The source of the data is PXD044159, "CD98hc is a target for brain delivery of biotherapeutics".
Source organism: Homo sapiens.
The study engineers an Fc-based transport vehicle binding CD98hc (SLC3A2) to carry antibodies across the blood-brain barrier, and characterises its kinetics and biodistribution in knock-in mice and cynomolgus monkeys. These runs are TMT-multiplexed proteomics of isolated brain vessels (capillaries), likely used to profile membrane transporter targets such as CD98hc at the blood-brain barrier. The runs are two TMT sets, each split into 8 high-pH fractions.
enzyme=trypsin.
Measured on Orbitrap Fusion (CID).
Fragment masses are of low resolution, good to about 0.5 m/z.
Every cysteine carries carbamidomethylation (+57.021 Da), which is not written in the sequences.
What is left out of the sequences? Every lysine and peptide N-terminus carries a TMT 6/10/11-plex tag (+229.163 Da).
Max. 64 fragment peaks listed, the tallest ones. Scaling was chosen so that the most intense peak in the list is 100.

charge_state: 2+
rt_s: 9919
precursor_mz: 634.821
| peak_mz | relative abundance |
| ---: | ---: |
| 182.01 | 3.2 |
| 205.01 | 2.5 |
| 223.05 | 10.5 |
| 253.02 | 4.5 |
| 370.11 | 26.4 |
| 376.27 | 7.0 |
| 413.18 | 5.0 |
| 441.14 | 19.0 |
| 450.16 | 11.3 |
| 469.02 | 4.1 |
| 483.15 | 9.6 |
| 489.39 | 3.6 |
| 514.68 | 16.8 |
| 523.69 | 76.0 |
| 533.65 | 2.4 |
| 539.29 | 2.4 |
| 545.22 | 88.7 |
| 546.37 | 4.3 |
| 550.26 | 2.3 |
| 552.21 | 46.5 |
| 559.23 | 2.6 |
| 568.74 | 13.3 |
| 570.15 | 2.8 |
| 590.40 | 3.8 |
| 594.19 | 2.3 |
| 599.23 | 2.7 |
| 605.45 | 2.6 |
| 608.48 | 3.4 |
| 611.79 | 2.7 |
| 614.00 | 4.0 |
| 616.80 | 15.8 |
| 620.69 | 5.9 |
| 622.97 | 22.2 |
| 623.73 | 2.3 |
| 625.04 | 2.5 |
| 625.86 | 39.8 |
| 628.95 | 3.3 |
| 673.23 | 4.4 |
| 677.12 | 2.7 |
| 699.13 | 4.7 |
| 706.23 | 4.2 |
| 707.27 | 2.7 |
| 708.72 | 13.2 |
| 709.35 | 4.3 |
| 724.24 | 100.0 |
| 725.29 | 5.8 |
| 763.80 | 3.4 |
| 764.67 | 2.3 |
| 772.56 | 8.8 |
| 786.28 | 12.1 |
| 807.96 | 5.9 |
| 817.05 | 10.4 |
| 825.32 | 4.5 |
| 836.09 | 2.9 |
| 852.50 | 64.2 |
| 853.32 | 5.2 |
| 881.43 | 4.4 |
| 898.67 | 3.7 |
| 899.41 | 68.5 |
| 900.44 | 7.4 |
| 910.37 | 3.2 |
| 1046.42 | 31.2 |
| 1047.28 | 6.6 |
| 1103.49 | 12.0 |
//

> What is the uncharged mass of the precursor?
1267.627 Da; that is (m/z − 1.00728) times 2.

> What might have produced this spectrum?
EGEPGSLFGF (0.99)

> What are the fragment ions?
724.24,y7
545.22,b3
899.41,b7
625.86,p-H2O++
1046.42,b8
370.11,y3
786.28,b6
1103.49,b9
223.05,y2
483.15,y4
900.44,b7 iso1
1047.28,b8 iso1
725.29,y7 iso1
881.43,b7-H2O
546.37,b3 iso1
706.23,y7-H2O
910.37,y9
570.15,y5
205.01,y2-H2O

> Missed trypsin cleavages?
No site was missed.

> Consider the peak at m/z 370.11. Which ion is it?
You are looking at y3 at m/z 370.11, which corresponds to the last 3 residues (FGF), charge 1+.